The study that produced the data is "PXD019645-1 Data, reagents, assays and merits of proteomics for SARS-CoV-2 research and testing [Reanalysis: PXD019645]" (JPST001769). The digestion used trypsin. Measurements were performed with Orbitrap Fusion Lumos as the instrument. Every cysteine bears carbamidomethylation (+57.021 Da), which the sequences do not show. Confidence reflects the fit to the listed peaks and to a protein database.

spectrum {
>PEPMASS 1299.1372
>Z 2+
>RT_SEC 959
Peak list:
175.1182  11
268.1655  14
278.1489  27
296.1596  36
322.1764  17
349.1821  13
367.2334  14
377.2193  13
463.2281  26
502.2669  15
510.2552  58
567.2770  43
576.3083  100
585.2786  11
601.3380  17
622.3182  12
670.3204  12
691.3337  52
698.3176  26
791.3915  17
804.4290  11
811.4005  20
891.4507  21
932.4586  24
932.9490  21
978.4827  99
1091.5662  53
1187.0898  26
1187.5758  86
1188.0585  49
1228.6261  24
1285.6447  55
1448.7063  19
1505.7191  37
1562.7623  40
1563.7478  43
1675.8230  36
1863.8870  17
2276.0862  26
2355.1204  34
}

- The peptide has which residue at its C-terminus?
  Arginine [R].

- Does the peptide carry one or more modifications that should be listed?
  Yes, cyclisation to pyroglutamate on the N-terminus.

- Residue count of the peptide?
  25 residues long.

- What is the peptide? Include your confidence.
  [Gln->pyro-Glu]-QIPPTVDGMLGGYGHISSIDINSSR
Estimated probability: 0.99

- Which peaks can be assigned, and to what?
  175.12 (y1), 278.15 (internal PPT-H2O), 296.16 (internal PPT), 322.18 (b3), 349.18 (y3), 463.23 (y4), 502.27 (b5-H2O), 510.26 (internal PPTVD), 567.28 (internal PPTVDG), 576.31 (y5), 601.34 (b6-H2O), 691.33 (y6), 791.39 (b8), 804.43 (y7), 891.45 (y8), 932.46 (y18^2+), 978.48 (y9), 1091.57 (y10), 1187.09 (y23^2+), 1228.63 (y11), 1285.64 (y12), 1448.71 (y13), 1505.72 (y14), 1562.76 (y15), 1675.82 (y16), 1863.89 (y18), 2276.09 (y22), 2355.12 (y23-H2O)

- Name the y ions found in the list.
  y1, y3, y4, y5, y6, y7, y8, y9, y10, y11, y12, y13, y14, y15, y16, y18, y22 and y23.

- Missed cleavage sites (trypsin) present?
  None were missed.